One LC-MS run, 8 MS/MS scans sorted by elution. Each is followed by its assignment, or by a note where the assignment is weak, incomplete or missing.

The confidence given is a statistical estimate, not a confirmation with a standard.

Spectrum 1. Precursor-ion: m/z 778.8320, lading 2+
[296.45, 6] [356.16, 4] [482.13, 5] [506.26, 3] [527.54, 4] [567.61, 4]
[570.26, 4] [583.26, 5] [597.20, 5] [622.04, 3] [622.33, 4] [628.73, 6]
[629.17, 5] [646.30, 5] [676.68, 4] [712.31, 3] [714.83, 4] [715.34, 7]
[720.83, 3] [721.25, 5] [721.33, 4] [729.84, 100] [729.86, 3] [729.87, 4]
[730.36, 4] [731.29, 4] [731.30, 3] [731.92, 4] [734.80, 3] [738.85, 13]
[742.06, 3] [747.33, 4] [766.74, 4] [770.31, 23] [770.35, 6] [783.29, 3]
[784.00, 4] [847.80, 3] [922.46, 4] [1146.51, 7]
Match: RSS[Phospho]GENVENNSQR
Reliability: possible
Other contenders: RS[Phospho]SGENVENNSQR, possible
The peaks do not settle the modification site.
Peak labels under the best match:
[296.45, 6][unassigned] [356.16, 4][unassigned] [482.13, 5][unassigned] [506.26, 3][unassigned] [527.54, 4][unassigned] [567.61, 4][unassigned]
[570.26, 4][unassigned] [583.26, 5][unassigned] [597.20, 5][b5] [622.04, 3][unassigned] [622.33, 4][unassigned] [628.73, 6][unassigned]
[629.17, 5][unassigned] [646.30, 5][unassigned] [676.68, 4][unassigned] [712.31, 3][unassigned] [714.83, 4][unassigned] [715.34, 7][unassigned]
[720.83, 3][unassigned] [721.25, 5][unassigned] [721.33, 4][unassigned] [729.84, 100][precursor-H3PO4(2+)] [729.86, 3][unassigned] [729.87, 4][unassigned]
[730.36, 4][unassigned] [731.29, 4][unassigned] [731.30, 3][unassigned] [731.92, 4][unassigned] [734.80, 3][unassigned] [738.85, 13][unassigned]
[742.06, 3][unassigned] [747.33, 4][y6] [766.74, 4][unassigned] [770.31, 23][precursor-NH3(2+)] [770.35, 6][unassigned] [783.29, 3][unassigned]
[784.00, 4][unassigned] [847.80, 3][unassigned] [922.46, 4][unassigned] [1146.51, 7][y10]

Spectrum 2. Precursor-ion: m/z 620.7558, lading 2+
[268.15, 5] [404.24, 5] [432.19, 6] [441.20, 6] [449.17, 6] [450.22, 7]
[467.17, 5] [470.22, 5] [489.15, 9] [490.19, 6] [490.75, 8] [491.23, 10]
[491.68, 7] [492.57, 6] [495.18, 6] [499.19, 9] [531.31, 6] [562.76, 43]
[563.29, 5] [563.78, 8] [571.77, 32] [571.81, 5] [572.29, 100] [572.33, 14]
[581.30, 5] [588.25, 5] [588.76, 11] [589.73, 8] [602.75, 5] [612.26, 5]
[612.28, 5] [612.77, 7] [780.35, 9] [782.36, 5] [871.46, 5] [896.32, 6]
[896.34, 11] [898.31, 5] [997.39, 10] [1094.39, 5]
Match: SGVTNM[Oxidation]SS[Phospho]PHK
Reliability: likely
Other contenders: SGVTNM[Oxidation]S[Phospho]SPHK, unlikely
The peaks do not settle the modification site.
Peak labels under the best match:
[268.15, 5][unassigned] [404.24, 5][unassigned] [432.19, 6][unassigned] [441.20, 6][unassigned] [449.17, 6][unassigned] [450.22, 7][unassigned]
[467.17, 5][unassigned] [470.22, 5][unassigned] [489.15, 9][unassigned] [490.19, 6][y8-H2O(2+)] [490.75, 8][unassigned] [491.23, 10][unassigned]
[491.68, 7][unassigned] [492.57, 6][unassigned] [495.18, 6][unassigned] [499.19, 9][y8(2+)] [531.31, 6][unassigned] [562.76, 43][unassigned]
[563.29, 5][unassigned] [563.78, 8][unassigned] [571.77, 32][precursor-H3PO4(2+)] [571.81, 5][unassigned] [572.29, 100][unassigned] [572.33, 14][unassigned]
[581.30, 5][unassigned] [588.25, 5][b6-H2O] [588.76, 11][precursor-CH4SO(2+)] [589.73, 8][unassigned] [602.75, 5][unassigned] [612.26, 5][unassigned]
[612.28, 5][unassigned] [612.77, 7][unassigned] [780.35, 9][unassigned] [782.36, 5][unassigned] [871.46, 5][unassigned] [896.32, 6][unassigned]
[896.34, 11][y7] [898.31, 5][unassigned] [997.39, 10][y8] [1094.39, 5][b10]

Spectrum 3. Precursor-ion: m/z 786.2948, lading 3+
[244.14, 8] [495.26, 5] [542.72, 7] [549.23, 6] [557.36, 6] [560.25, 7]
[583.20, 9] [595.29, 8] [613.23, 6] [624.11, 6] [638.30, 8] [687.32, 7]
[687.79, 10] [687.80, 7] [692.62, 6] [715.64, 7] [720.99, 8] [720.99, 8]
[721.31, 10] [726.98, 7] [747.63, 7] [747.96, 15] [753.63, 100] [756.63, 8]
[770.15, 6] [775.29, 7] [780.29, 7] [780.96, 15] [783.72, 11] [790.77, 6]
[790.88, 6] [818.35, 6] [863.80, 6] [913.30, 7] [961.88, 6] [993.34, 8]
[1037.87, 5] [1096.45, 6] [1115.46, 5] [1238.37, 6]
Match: RQSSSS[Phospho]AGDS[Phospho]DGEREDSAAER
Reliability: unlikely
Other contenders: RQSSS[Phospho]SAGDS[Phospho]DGEREDSAAER, unlikely; RQSS[Phospho]SSAGDS[Phospho]DGEREDSAAER, unlikely; RQSSS[Phospho]S[Phospho]AGDSDGEREDSAAER, unlikely
The peaks do not settle the modification site.
Peak labels under the best match:
[244.14, 8][unassigned] [495.26, 5][unassigned] [542.72, 7][unassigned] [549.23, 6][unassigned] [557.36, 6][unassigned] [560.25, 7][y10(2+)]
[583.20, 9][unassigned] [595.29, 8][unassigned] [613.23, 6][unassigned] [624.11, 6][unassigned] [638.30, 8][unassigned] [687.32, 7][unassigned]
[687.79, 10][unassigned] [687.80, 7][unassigned] [692.62, 6][unassigned] [715.64, 7][unassigned] [720.99, 8][unassigned] [720.99, 8][unassigned]
[721.31, 10][unassigned] [726.98, 7][unassigned] [747.63, 7][unassigned] [747.96, 15][unassigned] [753.63, 100][precursor-H3PO4(3+)] [756.63, 8][unassigned]
[770.15, 6][unassigned] [775.29, 7][unassigned] [780.29, 7][precursor-H2O(3+)] [780.96, 15][unassigned] [783.72, 11][unassigned] [790.77, 6][b14(2+)]
[790.88, 6][unassigned] [818.35, 6][unassigned] [863.80, 6][unassigned] [913.30, 7][unassigned] [961.88, 6][unassigned] [993.34, 8][y18(2+)]
[1037.87, 5][unassigned] [1096.45, 6][unassigned] [1115.46, 5][unassigned] [1238.37, 6][b11]

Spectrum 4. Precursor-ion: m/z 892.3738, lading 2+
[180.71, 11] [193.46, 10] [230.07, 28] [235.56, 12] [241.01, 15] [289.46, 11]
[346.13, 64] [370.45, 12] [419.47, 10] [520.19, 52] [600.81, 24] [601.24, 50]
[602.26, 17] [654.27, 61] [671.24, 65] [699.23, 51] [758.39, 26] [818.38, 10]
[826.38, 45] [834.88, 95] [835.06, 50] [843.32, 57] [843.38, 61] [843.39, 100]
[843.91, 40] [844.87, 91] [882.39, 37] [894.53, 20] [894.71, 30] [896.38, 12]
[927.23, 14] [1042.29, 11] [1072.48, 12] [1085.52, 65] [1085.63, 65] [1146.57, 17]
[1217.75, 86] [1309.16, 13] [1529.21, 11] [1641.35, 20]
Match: TEDS[Phospho]SVPETPDNERK
Reliability: possible
Other contenders: T[Phospho]EDSSVPETPDNERK, unlikely; TEDSS[Phospho]VPETPDNERK, unlikely
The peaks do not settle the modification site.
Peak labels under the best match:
[180.71, 11][unassigned] [193.46, 10][unassigned] [230.07, 28][unassigned] [235.56, 12][unassigned] [241.01, 15][unassigned] [289.46, 11][unassigned]
[346.13, 64][b3] [370.45, 12][unassigned] [419.47, 10][unassigned] [520.19, 52][unassigned] [600.81, 24][unassigned] [601.24, 50][b6-H3PO4]
[602.26, 17][unassigned] [654.27, 61][unassigned] [671.24, 65][unassigned] [699.23, 51][b6] [758.39, 26][y6] [818.38, 10][unassigned]
[826.38, 45][unassigned] [834.88, 95][unassigned] [835.06, 50][unassigned] [843.32, 57][unassigned] [843.38, 61][precursor-H3PO4(2+)] [843.39, 100][unassigned]
[843.91, 40][unassigned] [844.87, 91][unassigned] [882.39, 37][unassigned] [894.53, 20][unassigned] [894.71, 30][unassigned] [896.38, 12][unassigned]
[927.23, 14][unassigned] [1042.29, 11][unassigned] [1072.48, 12][unassigned] [1085.52, 65][y9] [1085.63, 65][unassigned] [1146.57, 17][unassigned]
[1217.75, 86][unassigned] [1309.16, 13][unassigned] [1529.21, 11][unassigned] [1641.35, 20][unassigned]

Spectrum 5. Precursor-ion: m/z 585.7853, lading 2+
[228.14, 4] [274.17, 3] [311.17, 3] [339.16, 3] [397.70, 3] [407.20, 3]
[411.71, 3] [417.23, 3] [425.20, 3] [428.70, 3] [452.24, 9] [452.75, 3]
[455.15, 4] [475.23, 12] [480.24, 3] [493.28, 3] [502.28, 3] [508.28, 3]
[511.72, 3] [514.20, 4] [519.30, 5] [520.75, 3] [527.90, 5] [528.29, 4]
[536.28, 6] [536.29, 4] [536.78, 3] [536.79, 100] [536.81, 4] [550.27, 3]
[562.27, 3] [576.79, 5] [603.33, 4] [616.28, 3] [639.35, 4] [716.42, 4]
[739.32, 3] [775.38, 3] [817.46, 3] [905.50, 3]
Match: S[Phospho]VSTLKPC[Carbamidomethyl]AK
Reliability: probable
Peak labels:
[228.14, 4][unassigned] [274.17, 3][unassigned] [311.17, 3][unassigned] [339.16, 3][unassigned] [397.70, 3][unassigned] [407.20, 3][unassigned]
[411.71, 3][unassigned] [417.23, 3][unassigned] [425.20, 3][unassigned] [428.70, 3][unassigned] [452.24, 9][unassigned] [452.75, 3][y8(2+)]
[455.15, 4][b4] [475.23, 12][y4] [480.24, 3][unassigned] [493.28, 3][y9-H2O(2+)] [502.28, 3][y9(2+)] [508.28, 3][unassigned]
[511.72, 3][unassigned] [514.20, 4][unassigned] [519.30, 5][unassigned] [520.75, 3][unassigned] [527.90, 5][unassigned] [528.29, 4][unassigned]
[536.28, 6][unassigned] [536.29, 4][unassigned] [536.78, 3][unassigned] [536.79, 100][precursor-H3PO4(2+)] [536.81, 4][unassigned] [550.27, 3][unassigned]
[562.27, 3][unassigned] [576.79, 5][unassigned] [603.33, 4][y5] [616.28, 3][unassigned] [639.35, 4][unassigned] [716.42, 4][y6]
[739.32, 3][unassigned] [775.38, 3][b7-H2O] [817.46, 3][y7] [905.50, 3][unassigned]

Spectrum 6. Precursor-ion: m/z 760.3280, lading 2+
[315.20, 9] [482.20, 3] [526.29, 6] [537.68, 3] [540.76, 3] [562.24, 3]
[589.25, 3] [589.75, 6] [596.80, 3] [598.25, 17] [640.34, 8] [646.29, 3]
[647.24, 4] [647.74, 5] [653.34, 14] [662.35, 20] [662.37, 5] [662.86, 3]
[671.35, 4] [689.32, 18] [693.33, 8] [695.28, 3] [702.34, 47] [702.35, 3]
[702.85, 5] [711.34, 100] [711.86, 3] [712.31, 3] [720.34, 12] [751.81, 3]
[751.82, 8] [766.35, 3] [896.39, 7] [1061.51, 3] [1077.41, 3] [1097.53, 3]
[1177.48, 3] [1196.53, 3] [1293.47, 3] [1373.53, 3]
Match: LITS[Phospho]EEERS[Phospho]PAK
Reliability: possible
Other contenders: LIT[Phospho]SEEERS[Phospho]PAK, possible
The peaks do not settle the modification site.
Peak labels under the best match:
[315.20, 9][y3] [482.20, 3][y4] [526.29, 6][b5-H3PO4] [537.68, 3][unassigned] [540.76, 3][unassigned] [562.24, 3][unassigned]
[589.25, 3][unassigned] [589.75, 6][unassigned] [596.80, 3][unassigned] [598.25, 17][y10-H3PO4(2+)] [640.34, 8][unassigned] [646.29, 3][unassigned]
[647.24, 4][y10(2+)] [647.74, 5][y10(2+) M+1] [653.34, 14][unassigned] [662.35, 20][unassigned] [662.37, 5][unassigned] [662.86, 3][unassigned]
[671.35, 4][unassigned] [689.32, 18][unassigned] [693.33, 8][unassigned] [695.28, 3][y11-NH3(2+)] [702.34, 47][unassigned] [702.35, 3][unassigned]
[702.85, 5][unassigned] [711.34, 100][precursor-H3PO4(2+)] [711.86, 3][unassigned] [712.31, 3][unassigned] [720.34, 12][unassigned] [751.81, 3][precursor-NH3(2+)]
[751.82, 8][unassigned] [766.35, 3][unassigned] [896.39, 7][y7] [1061.51, 3][unassigned] [1077.41, 3][unassigned] [1097.53, 3][unassigned]
[1177.48, 3][unassigned] [1196.53, 3][unassigned] [1293.47, 3][y10] [1373.53, 3][b11]

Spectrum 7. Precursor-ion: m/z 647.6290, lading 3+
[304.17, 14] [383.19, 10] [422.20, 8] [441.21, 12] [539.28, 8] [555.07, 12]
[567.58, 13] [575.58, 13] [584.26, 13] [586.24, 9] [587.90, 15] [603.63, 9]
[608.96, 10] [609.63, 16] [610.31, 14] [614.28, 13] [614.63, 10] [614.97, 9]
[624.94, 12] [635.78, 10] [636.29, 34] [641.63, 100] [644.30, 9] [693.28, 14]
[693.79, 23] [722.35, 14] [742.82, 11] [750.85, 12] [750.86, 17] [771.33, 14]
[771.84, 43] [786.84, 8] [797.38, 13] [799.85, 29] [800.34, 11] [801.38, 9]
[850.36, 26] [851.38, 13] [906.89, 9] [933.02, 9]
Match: QLTGGVDVERNS[Phospho]TEAER
Reliability: possible
Other contenders: QLTGGVDVERNST[Phospho]EAER, unlikely
The peaks do not settle the modification site.
Peak labels under the best match:
[304.17, 14][unassigned] [383.19, 10][b4-NH3] [422.20, 8][unassigned] [441.21, 12][unassigned] [539.28, 8][b6-NH3] [555.07, 12][unassigned]
[567.58, 13][unassigned] [575.58, 13][unassigned] [584.26, 13][unassigned] [586.24, 9][y9(2+)] [587.90, 15][unassigned] [603.63, 9][unassigned]
[608.96, 10][unassigned] [609.63, 16][unassigned] [610.31, 14][unassigned] [614.28, 13][unassigned] [614.63, 10][unassigned] [614.97, 9][precursor-H3PO4(3+)]
[624.94, 12][unassigned] [635.78, 10][y10(2+)] [636.29, 34][unassigned] [641.63, 100][precursor-H2O(3+)] [644.30, 9][y11-H3PO4(2+)] [693.28, 14][y11(2+)]
[693.79, 23][unassigned] [722.35, 14][y13-H3PO4(2+)] [742.82, 11][y12(2+)] [750.85, 12][unassigned] [750.86, 17][y14-H3PO4(2+)] [771.33, 14][y13(2+)]
[771.84, 43][unassigned] [786.84, 8][unassigned] [797.38, 13][unassigned] [799.85, 29][y14(2+)] [800.34, 11][unassigned] [801.38, 9][y15-H3PO4(2+)]
[850.36, 26][y15(2+)] [851.38, 13][unassigned] [906.89, 9][unassigned] [933.02, 9][unassigned]

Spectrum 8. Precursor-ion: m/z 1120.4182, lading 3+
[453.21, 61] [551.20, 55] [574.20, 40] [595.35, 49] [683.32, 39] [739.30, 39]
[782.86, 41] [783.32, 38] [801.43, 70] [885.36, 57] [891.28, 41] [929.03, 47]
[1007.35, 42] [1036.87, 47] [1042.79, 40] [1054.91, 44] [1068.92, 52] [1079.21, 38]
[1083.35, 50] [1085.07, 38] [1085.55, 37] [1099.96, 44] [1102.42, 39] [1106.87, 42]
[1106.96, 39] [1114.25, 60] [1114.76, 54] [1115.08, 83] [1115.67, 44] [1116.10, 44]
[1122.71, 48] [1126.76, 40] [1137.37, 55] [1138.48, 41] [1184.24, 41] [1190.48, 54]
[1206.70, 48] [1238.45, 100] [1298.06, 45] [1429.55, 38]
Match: SSSGNENDEQDSDNANMSTQS[Phospho]PVSSEEYDR
Reliability: possible
Other contenders: SSSGNENDEQDSDNANMS[Phospho]TQSPVSSEEYDR, unlikely
The peaks do not settle the modification site.
Peak labels under the best match:
[453.21, 61][y3] [551.20, 55][unassigned] [574.20, 40][unassigned] [595.35, 49][unassigned] [683.32, 39][unassigned] [739.30, 39][y12(2+)]
[782.86, 41][unassigned] [783.32, 38][unassigned] [801.43, 70][unassigned] [885.36, 57][y7] [891.28, 41][unassigned] [929.03, 47][unassigned]
[1007.35, 42][unassigned] [1036.87, 47][unassigned] [1042.79, 40][unassigned] [1054.91, 44][unassigned] [1068.92, 52][unassigned] [1079.21, 38][unassigned]
[1083.35, 50][unassigned] [1085.07, 38][unassigned] [1085.55, 37][unassigned] [1099.96, 44][unassigned] [1102.42, 39][unassigned] [1106.87, 42][unassigned]
[1106.96, 39][unassigned] [1114.25, 60][unassigned] [1114.76, 54][precursor-NH3(3+)] [1115.08, 83][unassigned] [1115.67, 44][unassigned] [1116.10, 44][unassigned]
[1122.71, 48][unassigned] [1126.76, 40][unassigned] [1137.37, 55][unassigned] [1138.48, 41][unassigned] [1184.24, 41][unassigned] [1190.48, 54][unassigned]
[1206.70, 48][unassigned] [1238.45, 100][unassigned] [1298.06, 45][unassigned] [1429.55, 38][unassigned]

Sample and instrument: The sample was taken from Homo sapiens. Experimental condition: strain: HEK293T; material: cell lysate; extract: TiO2 phosphopeptide enrichment; genotype: GFP only (control). Peptides were produced with trypsin as the protease.